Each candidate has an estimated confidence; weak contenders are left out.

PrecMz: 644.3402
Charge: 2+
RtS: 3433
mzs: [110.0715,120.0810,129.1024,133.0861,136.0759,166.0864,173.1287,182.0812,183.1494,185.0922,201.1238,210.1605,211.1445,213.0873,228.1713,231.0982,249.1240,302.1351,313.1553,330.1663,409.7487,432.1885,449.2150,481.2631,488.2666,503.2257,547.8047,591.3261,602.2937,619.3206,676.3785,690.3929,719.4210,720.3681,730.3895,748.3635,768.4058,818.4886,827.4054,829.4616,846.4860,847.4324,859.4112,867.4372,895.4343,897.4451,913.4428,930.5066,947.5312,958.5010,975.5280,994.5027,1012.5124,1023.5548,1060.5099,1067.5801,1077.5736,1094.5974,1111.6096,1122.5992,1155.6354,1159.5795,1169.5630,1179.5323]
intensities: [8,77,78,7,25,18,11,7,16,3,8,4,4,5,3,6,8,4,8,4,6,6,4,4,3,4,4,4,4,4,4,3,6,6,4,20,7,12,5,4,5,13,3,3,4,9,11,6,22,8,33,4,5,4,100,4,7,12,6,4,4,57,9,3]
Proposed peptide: KVYERAVEFF (0.99)
Mods: none; Calculated monoisotopic mass: 1286.6659 Da; Intensity explained: 57%; Bonds covered: 8 of 9; Observed mass: 1286.666 Da; Residues the ladder does not order: A6-V7
Interpreted peaks: y8 1060.5099, immonium F 120.0810, y9 1159.5795, b8 975.5280, immonium Y 136.0759, a8 947.5312, y1 166.0864, a9 1094.5974, a7 818.4886, y7 897.4451, y2 313.1553, b8-17 958.5010, y6 768.4058, b7 846.4860, b2-18 210.1605, b9 1122.5992, b5 676.3785, internal YER 449.2150, b7-17 829.4616, b6-17 730.3895, b2-17 211.1445, b8(2+) 488.2666, b2 228.1713

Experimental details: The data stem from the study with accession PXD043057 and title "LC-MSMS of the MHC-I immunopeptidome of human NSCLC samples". Species sampled: Homo sapiens. Sample details: material: lung tumor tissue; clinical group: non-small cell lung carcinoma; extract: MHC class I immunoprecipitation (W6/32), eluted peptides. Enzyme: none (no digestion step). Instrument | orbitrap.